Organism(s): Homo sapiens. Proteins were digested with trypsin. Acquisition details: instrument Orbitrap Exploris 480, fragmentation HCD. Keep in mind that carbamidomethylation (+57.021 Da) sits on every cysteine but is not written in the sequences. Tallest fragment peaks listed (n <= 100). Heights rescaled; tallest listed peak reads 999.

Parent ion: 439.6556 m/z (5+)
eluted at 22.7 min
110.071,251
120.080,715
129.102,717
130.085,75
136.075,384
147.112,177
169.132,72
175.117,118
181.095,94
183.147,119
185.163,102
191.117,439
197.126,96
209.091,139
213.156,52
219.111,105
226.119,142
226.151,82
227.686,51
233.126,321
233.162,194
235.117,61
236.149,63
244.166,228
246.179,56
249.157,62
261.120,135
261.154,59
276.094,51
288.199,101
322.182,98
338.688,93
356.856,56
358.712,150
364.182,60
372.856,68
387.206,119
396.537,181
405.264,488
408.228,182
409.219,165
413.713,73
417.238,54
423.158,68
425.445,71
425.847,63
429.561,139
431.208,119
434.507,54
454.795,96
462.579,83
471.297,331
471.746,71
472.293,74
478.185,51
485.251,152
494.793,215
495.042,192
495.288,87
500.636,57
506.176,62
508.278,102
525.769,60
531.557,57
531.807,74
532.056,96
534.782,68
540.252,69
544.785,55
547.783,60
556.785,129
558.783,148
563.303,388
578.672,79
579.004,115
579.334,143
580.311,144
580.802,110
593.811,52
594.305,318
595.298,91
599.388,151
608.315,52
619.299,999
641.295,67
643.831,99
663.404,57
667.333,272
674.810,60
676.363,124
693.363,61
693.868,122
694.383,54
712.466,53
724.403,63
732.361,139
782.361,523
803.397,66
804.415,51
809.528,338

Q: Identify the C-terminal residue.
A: K (lysine).

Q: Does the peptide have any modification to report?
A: No.

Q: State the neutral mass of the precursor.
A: Using (m/z − 1.00728) × 5, the mass is 2193.242 Da.

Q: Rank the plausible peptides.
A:
  AFNKPHLANGHVVPIKPQVK - 0.99

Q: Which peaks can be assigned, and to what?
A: y1-H2O 129.102, immonium F 120.080, y7^2 405.264, a2 191.117, y7 809.528, y4 471.297, b11^2 594.305, immonium H 110.071, b11^3 396.537, y1 147.112, y5 599.388, y16^3+2i 579.334, b12^3 429.561, y16^3+i 579.004, b2 219.111, b12^2 643.831, HLA internal 322.182, y8^2 454.795, b13^3 462.579, y16^3 578.672, y1-NH3 130.085, y19^5 425.445, y4^2 236.149, b13^2 693.363, b10^2 525.769, y14^3 500.636, y2 246.179, y6 712.466